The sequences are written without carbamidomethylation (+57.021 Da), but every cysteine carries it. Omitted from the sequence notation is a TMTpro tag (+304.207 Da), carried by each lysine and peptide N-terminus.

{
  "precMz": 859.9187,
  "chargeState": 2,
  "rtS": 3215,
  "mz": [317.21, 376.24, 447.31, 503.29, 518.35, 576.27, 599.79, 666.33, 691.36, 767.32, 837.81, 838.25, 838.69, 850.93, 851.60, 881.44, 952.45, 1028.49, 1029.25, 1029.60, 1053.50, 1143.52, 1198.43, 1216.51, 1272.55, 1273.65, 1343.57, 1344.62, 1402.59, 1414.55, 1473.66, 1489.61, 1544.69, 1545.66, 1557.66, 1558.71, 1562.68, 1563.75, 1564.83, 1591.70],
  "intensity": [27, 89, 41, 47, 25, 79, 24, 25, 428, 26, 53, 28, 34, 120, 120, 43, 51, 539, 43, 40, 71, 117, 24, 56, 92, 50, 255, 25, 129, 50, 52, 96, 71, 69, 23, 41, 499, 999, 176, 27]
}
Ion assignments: [(317.21, "y3"), (376.24, "b1"), (447.31, "b2"), (503.29, "y5"), (576.27, "b3"), (666.33, "y6"), (691.36, "b4"), (767.32, "y7"), (850.93, "p-H2O 2+"), (881.44, "y8"), (952.45, "b6"), (1028.49, "y9"), (1053.50, "b7"), (1143.52, "y10"), (1198.43, "b8-H2O"), (1216.51, "b8"), (1272.55, "y11"), (1343.57, "y12"), (1344.62, "y12 13C"), (1402.59, "b10"), (1473.66, "b11"), (1544.69, "b12"), (1545.66, "b12 13C")]
Likeliest peptide: AAEDFNTYGEAAR
Match probability: 99%
Formula: C68[13C]7H112N18[15N]2O26
Explained intensity: 52%
Bond coverage: 11 of 12
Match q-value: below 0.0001
From protein: Xylose isomerase-like TIM barrel domain-containing protein (KY5_6940, A0A291QK58)
Measured neutral mass: 1717.823 Da
Residues the ladder does not order: G9-E10

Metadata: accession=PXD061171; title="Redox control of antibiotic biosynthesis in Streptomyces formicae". The sample was prepared from Streptomyces formicae. Recorded for this sample: material: whole-cell biomass; medium: SFM agar; time: 5 days growth. Enzyme: trypsin. Spectra were recorded on Orbitrap Eclipse using CID fragmentation. Expect fragment mass errors of up to 0.5 m/z.